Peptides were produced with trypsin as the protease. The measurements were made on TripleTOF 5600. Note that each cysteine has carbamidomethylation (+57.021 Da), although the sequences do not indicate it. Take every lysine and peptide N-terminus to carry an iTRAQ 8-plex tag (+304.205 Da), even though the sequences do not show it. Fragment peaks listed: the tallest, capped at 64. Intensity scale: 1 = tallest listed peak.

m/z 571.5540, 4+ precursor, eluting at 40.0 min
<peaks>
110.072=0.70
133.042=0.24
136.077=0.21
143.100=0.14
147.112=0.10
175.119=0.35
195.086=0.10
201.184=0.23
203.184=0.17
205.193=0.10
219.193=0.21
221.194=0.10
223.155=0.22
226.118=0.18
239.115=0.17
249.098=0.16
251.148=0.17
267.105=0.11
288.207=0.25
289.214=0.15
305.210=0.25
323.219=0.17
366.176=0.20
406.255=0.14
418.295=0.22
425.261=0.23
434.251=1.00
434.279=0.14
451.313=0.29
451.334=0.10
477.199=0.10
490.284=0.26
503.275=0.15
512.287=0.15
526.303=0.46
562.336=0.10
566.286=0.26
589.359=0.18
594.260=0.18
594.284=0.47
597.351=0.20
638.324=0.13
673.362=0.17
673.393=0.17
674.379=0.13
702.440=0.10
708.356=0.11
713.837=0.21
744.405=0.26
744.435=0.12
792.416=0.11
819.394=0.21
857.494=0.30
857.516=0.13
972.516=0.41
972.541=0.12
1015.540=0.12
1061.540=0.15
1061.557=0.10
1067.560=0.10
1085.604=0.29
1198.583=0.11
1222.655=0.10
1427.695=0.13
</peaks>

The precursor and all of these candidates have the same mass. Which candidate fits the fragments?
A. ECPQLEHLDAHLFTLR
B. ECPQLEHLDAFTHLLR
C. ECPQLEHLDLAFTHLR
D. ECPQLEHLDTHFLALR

Choice C (ECPQLEHLDLAFTHLR).

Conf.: 90%
Peaks accounted for:
m/z 175.12: y1
m/z 288.21: y2
m/z 425.26: y3
m/z 526.30: y4
m/z 673.36: y5
m/z 744.41: y6
m/z 857.49: y7
m/z 972.52: y8
m/z 1085.60: y9
m/z 1222.66: y10
m/z 434.25: b1
m/z 594.28: b2
m/z 819.39: b4
m/z 1061.54: b6
m/z 1198.58: b7
m/z 713.84: b9^2
m/z 406.26: a1
m/z 566.29: a2
m/z 223.16: internal HL-28
m/z 226.12: internal PQ
m/z 239.12: internal TH
m/z 251.15: internal HL
m/z 366.18: internal HLD
m/z 110.07: H immonium
m/z 133.04: C(cam) immonium
m/z 305.21: whole tag